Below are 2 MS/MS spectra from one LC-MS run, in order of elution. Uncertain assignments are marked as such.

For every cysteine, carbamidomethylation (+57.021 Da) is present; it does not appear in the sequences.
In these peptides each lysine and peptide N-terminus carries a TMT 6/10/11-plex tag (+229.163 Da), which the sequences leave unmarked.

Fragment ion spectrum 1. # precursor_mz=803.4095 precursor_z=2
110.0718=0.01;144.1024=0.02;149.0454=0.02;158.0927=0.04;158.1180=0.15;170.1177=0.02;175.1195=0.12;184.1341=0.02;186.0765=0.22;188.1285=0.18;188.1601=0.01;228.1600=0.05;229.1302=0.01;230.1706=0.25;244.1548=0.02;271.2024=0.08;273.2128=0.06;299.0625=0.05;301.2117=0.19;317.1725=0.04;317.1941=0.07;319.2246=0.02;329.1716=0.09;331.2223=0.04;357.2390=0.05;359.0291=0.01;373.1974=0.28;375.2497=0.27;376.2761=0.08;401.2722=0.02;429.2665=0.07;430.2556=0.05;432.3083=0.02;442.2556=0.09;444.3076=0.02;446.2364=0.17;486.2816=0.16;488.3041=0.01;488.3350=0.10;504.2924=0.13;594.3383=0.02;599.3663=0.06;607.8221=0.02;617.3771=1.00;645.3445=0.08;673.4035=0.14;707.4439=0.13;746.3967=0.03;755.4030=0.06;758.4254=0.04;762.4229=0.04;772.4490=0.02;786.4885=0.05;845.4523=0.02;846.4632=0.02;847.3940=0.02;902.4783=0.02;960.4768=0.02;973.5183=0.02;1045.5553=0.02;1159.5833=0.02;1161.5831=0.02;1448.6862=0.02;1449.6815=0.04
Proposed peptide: not identified

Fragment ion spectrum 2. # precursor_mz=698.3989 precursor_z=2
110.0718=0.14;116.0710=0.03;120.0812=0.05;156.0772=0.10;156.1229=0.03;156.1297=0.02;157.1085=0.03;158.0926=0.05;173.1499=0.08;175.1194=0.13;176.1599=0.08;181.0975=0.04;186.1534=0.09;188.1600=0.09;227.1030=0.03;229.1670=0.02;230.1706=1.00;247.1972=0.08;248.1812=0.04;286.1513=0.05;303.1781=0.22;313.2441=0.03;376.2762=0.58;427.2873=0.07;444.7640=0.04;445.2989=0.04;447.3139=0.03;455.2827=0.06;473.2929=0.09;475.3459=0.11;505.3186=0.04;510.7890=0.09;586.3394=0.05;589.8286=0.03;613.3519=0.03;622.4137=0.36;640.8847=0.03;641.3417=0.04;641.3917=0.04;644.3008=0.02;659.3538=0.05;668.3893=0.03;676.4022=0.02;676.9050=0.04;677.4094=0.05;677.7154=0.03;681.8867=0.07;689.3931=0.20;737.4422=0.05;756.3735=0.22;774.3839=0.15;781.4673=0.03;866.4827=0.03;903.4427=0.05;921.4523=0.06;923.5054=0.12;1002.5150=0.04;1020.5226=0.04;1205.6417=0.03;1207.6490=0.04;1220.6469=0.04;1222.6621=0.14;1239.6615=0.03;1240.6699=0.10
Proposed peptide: VNDTDFVK
Certainty: low
Peak identities: 230.1706 = intact tag; 376.2762 = y1; 622.4137 = y3; 756.3735 = b5-H2O; 689.3931 = parent-H2O++; 774.3839 = b5; 475.3459 = y2; 921.4523 = b6; 737.4422 = y4; 659.3538 = b4; 903.4427 = b6-H2O; 120.0812 = F immonium; 641.3417 = b4-H2O; 1020.5226 = b7; 1002.5150 = b7-H2O

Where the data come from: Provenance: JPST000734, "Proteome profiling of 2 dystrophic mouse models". The sample originates from Mus musculus. Sample conditions: strain: C57BL/6 background; material: tibialis anterior muscle; health: mixed: healthy and Duchenne muscular dystrophy models; time: 16 weeks of age; multiplexed genotypes: wild type, mdx, mdx52 (3 mice each); fraction: IEF fraction 41. Digestion protease: trypsin. Run on Q Exactive, fragmented with HCD.